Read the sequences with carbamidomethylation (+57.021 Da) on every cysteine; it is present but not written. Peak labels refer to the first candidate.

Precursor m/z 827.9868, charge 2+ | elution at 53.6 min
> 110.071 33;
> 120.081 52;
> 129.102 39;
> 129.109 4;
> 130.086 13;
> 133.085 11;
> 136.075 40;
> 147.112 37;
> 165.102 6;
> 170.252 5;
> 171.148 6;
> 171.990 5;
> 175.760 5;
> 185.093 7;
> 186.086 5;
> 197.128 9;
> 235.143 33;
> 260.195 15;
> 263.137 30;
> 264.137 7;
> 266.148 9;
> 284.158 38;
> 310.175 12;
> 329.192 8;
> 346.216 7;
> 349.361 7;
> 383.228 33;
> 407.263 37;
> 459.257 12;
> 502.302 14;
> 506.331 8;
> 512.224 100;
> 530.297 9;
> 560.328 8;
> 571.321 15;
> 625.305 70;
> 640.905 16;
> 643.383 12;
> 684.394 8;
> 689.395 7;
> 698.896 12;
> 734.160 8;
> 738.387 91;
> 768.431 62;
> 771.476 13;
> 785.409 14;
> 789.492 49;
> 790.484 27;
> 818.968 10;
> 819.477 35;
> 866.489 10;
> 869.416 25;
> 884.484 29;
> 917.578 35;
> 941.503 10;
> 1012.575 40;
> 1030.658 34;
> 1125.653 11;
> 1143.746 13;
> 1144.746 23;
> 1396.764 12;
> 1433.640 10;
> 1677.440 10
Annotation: 147.112 [y1], 260.195 [y2], 407.263 [y3], 506.331 [y4], 789.492 [y7], 917.578 [y8], 1030.658 [y9], 1143.746 [y10], 640.905 [y11 2+], 512.224 [b4], 625.305 [b5], 738.387 [b6], 866.489 [b7], 129.102 [y1-H2O], 130.086 [y1-NH3], 771.476 [y7-H2O], 819.477 [precursor-NH3 2+], 185.093 [internal-PS], 186.086 [internal-GQ], 266.148 [internal-PSV-H2O], 284.158 [internal-PSV], 383.228 [internal-PSVV], 530.297 [internal-PSVVF], 643.383 [internal-PSVVFL], 110.071 [imm. H], 120.081 [imm. F]
Leading candidate: (ac)-FGQHLIKPSVVFLK (almost certain, 99%)
Modifications: acetylation on the N-terminus
Molecular formula: C81H127N19O18
Precursor error: -1.0 ppm
Explained intensity: 59%
Protein's organism: Homo sapiens
Neutral mass: 1653.959 Da

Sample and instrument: Sample organism: Homo sapiens. Digestion was done with trypsin. Precursors were fragmented using HCD.